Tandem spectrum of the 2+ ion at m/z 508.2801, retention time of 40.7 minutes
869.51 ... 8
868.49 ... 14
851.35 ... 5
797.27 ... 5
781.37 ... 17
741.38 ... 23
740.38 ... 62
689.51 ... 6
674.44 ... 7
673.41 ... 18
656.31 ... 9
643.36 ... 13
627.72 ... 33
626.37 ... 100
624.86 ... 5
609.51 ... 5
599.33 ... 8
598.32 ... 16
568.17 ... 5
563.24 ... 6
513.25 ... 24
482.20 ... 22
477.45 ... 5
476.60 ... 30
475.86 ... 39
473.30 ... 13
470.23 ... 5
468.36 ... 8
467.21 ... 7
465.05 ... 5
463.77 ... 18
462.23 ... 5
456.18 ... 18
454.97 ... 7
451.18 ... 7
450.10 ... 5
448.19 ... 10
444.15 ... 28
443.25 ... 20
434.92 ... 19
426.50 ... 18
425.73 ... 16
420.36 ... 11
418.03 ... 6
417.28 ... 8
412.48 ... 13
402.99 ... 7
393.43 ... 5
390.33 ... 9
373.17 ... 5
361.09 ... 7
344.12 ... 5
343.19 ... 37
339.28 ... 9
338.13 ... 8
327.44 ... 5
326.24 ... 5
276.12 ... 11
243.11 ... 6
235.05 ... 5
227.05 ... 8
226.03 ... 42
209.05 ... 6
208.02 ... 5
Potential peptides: {"RADLGLNKE": "almost certain, 99%"}
Mods: none | Monoisotopic mass: 1014.5458 Da | Mass error: -0.2 ppm | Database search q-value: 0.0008 | Protein match: Threonine dehydratase, mitochondrial (SPBC1677.03c, O94634) | Organism: Schizosaccharomyces pombe
Assignments:
869.51 ... 8 b8 iso1
868.49 ... 14 b8
851.35 ... 5 none
797.27 ... 5 none
781.37 ... 17 none
741.38 ... 23 b7 iso1
740.38 ... 62 b7
689.51 ... 6 none
674.44 ... 7 y6 iso1
673.41 ... 18 y6
656.31 ... 9 y6-NH3
643.36 ... 13 none
627.72 ... 33 none
626.37 ... 100 b6
624.86 ... 5 none
609.51 ... 5 none
599.33 ... 8 none
598.32 ... 16 a6
568.17 ... 5 none
563.24 ... 6 none
513.25 ... 24 b5
482.20 ... 22 none
477.45 ... 5 none
476.60 ... 30 none
475.86 ... 39 none
473.30 ... 13 none
470.23 ... 5 none
468.36 ... 8 none
467.21 ... 7 none
465.05 ... 5 none
463.77 ... 18 none
462.23 ... 5 none
456.18 ... 18 b4
454.97 ... 7 none
451.18 ... 7 none
450.10 ... 5 none
448.19 ... 10 none
444.15 ... 28 none
443.25 ... 20 none
434.92 ... 19 b8++
426.50 ... 18 none
425.73 ... 16 none
420.36 ... 11 none
418.03 ... 6 none
417.28 ... 8 none
412.48 ... 13 none
402.99 ... 7 none
393.43 ... 5 none
390.33 ... 9 y3
373.17 ... 5 y3-NH3
361.09 ... 7 none
344.12 ... 5 none
343.19 ... 37 b3
339.28 ... 9 none
338.13 ... 8 none
327.44 ... 5 none
326.24 ... 5 b3-NH3
276.12 ... 11 y2
243.11 ... 6 none
235.05 ... 5 none
227.05 ... 8 none
226.03 ... 42 none
209.05 ... 6 none
208.02 ... 5 none

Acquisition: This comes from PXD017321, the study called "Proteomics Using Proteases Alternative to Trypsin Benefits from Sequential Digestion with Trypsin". The sample under study is from Schizosaccharomyces pombe OY26. Acquisition: CID on LTQ Orbitrap Elite. MS2 resolution: low (0.5 m/z tolerance).